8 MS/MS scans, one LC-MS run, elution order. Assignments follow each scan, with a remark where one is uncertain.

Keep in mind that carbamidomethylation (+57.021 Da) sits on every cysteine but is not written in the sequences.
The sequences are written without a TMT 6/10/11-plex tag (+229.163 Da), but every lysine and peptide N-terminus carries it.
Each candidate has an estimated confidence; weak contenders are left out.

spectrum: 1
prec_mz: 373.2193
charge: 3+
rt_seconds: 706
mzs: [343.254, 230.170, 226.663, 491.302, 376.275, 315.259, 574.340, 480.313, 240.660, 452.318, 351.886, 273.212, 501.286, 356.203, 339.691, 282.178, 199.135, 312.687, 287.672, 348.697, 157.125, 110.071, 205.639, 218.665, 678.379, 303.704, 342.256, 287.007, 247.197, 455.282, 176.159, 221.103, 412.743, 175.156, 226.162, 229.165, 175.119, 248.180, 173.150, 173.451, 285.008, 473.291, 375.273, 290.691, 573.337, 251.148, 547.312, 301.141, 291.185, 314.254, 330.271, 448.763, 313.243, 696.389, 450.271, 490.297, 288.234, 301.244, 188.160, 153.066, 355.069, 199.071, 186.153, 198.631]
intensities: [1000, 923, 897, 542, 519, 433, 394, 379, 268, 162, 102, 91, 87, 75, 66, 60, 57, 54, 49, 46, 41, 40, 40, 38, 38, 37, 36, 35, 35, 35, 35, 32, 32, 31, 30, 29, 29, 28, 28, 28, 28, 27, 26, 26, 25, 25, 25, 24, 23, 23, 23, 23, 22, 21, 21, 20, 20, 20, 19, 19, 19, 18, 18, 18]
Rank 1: no reliable match

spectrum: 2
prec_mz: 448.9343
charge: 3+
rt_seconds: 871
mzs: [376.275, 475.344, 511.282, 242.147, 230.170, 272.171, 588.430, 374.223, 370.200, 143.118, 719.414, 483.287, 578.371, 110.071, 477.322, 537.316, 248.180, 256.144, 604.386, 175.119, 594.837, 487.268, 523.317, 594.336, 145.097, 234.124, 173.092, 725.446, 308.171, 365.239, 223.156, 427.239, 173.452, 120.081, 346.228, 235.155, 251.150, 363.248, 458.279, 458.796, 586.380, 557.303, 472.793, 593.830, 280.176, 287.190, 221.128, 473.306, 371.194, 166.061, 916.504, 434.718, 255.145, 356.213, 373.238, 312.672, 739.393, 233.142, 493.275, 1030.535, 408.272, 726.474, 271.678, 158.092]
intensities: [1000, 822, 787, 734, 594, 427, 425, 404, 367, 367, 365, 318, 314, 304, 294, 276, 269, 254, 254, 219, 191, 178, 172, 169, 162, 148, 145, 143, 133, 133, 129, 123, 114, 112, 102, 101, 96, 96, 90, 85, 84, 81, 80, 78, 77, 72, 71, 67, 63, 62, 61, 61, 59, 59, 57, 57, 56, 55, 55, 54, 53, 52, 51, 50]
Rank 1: IDKEEPR, 75%; or none of these, 25%
Peaks accounted for: y1-NH3 at 158.09; y1 at 175.12; intact tag at 230.17; y2-NH3 at 255.15; y2 at 272.17; b3²⁺ at 408.27; b2 at 458.28; b4²⁺ at 472.79; b5²⁺ at 537.32
Likely co-fragmented peptide: GSHLDEVK, 3+, precursor 448.26. Ions: b2 at 374.22; y1 at 376.28; y2 at 475.34; b3 at 511.28; y3 at 604.39; y4 at 719.41; b5 at 739.39

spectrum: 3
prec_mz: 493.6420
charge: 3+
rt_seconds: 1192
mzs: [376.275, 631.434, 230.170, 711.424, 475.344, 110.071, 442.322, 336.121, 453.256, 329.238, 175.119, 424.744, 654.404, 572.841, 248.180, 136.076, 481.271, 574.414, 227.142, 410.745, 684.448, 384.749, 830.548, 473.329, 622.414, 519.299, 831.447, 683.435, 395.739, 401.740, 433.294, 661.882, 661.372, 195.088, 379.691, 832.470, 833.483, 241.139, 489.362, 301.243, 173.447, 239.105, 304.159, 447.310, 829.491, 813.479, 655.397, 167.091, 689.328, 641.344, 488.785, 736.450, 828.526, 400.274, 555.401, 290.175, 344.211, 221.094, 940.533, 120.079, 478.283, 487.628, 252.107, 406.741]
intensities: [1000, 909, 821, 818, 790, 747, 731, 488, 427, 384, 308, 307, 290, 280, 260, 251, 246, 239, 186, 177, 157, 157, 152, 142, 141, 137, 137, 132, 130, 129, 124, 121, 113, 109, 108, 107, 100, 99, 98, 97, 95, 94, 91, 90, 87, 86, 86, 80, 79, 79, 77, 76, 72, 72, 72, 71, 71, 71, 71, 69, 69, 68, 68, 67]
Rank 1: VLLSWFAGK, 65%; or VLVEYRNK, 5%; or none of these, 30%
Peaks accounted for (top candidate): immonium F at 120.08; intact tag at 230.17; a1 at 301.24; b1 at 329.24; y1 at 376.28; y2 at 433.29; b2 at 442.32; y7²⁺ at 519.30; b3 at 555.40; b5 at 828.53

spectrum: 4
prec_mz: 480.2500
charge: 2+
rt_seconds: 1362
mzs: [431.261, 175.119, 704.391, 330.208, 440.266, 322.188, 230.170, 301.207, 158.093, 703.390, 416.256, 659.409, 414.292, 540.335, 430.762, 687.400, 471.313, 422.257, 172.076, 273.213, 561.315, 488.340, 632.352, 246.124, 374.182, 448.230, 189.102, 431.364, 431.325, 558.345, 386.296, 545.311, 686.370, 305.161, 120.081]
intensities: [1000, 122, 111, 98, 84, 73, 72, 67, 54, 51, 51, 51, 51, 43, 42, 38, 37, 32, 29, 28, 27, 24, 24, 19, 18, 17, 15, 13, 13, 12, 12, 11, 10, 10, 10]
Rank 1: no peptide assigned

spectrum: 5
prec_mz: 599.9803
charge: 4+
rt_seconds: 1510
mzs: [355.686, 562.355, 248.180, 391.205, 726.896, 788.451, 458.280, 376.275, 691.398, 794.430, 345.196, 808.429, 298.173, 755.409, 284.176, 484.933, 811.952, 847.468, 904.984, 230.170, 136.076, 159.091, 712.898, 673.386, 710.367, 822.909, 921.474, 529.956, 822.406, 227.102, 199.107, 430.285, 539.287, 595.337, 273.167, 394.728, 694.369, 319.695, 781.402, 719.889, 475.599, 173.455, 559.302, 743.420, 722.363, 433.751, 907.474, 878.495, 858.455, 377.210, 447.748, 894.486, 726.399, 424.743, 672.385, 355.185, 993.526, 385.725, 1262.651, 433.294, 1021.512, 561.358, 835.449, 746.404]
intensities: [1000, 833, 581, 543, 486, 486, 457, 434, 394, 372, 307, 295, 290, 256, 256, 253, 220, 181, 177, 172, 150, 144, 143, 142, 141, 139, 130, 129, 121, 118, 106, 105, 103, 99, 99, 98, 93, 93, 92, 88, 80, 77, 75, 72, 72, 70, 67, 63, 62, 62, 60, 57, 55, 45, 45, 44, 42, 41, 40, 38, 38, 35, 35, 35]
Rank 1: no reliable match

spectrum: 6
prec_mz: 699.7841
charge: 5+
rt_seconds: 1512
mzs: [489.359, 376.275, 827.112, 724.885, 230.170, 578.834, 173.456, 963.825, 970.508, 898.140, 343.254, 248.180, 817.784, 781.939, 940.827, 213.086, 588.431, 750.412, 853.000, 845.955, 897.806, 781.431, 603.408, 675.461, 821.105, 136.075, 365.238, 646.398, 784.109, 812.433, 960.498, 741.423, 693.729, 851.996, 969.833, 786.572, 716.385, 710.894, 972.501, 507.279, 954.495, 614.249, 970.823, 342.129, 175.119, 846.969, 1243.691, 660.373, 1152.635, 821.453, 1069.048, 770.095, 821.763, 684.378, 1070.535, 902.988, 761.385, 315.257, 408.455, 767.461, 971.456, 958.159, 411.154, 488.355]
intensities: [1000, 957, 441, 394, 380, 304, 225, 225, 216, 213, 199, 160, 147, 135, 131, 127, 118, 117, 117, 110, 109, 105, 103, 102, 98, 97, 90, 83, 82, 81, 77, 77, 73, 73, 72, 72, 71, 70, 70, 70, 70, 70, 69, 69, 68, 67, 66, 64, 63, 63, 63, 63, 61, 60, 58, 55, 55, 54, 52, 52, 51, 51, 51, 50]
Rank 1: LPEDKDYELENSKTEPDESVLK, 99%
Peaks accounted for: immonium Y at 136.08; internal PD at 213.09; intact tag at 230.17; a1 at 315.26; internal PED at 342.13; b1 at 343.25; y1 at 376.28; y2 at 489.36; b6²⁺ at 578.83; y3 at 588.43; b7²⁺ at 660.37; y4 at 675.46; b4 at 684.38; b8-NH3²⁺ at 716.39; b8²⁺ at 724.89; b13³⁺ at 750.41; b9²⁺ at 781.43; b9²⁺+i at 781.94; b14³⁺ at 784.11; b15³⁺ at 827.11; b10²⁺ at 845.96; b17³⁺ at 897.81; b17³⁺+i at 898.14; b11²⁺ at 902.99; b18³⁺ at 940.83; b19³⁺ at 969.83

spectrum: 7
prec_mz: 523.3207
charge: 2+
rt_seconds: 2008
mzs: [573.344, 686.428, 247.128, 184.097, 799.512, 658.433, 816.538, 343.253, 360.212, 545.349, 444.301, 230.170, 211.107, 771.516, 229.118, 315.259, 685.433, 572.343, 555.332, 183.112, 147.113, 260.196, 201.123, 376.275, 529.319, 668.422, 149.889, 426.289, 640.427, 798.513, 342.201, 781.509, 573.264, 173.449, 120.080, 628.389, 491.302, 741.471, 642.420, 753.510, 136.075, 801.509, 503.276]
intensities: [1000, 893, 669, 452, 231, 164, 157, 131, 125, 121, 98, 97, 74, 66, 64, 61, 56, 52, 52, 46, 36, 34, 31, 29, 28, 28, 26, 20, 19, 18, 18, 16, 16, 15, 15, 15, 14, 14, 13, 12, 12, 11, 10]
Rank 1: no reliable match

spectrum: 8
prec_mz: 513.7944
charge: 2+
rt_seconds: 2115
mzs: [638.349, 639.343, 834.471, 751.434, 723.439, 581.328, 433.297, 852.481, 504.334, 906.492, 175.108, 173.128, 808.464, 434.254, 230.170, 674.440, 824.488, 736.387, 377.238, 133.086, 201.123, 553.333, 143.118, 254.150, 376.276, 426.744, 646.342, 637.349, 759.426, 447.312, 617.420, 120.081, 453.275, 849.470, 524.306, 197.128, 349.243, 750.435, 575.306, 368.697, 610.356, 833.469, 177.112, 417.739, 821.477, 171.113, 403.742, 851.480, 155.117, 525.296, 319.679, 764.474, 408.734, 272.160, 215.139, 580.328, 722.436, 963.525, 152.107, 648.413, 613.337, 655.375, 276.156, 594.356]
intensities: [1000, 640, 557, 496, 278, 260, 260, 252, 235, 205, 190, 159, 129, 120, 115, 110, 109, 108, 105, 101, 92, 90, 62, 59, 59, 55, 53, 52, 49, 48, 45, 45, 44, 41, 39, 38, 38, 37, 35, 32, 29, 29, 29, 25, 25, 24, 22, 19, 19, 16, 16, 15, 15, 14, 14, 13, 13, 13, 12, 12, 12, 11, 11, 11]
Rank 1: FGFGLTVG, 90%
Peaks accounted for: immonium F at 120.08; internal GL-CO at 143.12; internal GL at 171.11; internal TV-CO at 173.13; y2 at 175.11; internal LT-H2O at 197.13; internal TV at 201.12; internal LT at 215.14; intact tag at 230.17; internal GLT-H2O at 254.15; internal GLT at 272.16; y3 at 276.16; a1 at 349.24; b1 at 377.24; a3 at 553.33; b3 at 581.33; a4 at 610.36; b4 at 638.35; a5 at 723.44; b5 at 751.43; a6 at 824.49; b6-H2O at 834.47; b6 at 852.48

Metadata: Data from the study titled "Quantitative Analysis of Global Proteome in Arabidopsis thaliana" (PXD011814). Organism of origin: Arabidopsis thaliana. Quantitative proteomics of Arabidopsis thaliana seedlings comparing the gr1 mutant with wild type. Samples were TMT 6-plex labelled, pooled and fractionated by high pH reverse-phase HPLC, so each run is one fraction of the mixed sample. Protease used: trypsin. Setup: Q Exactive, HCD.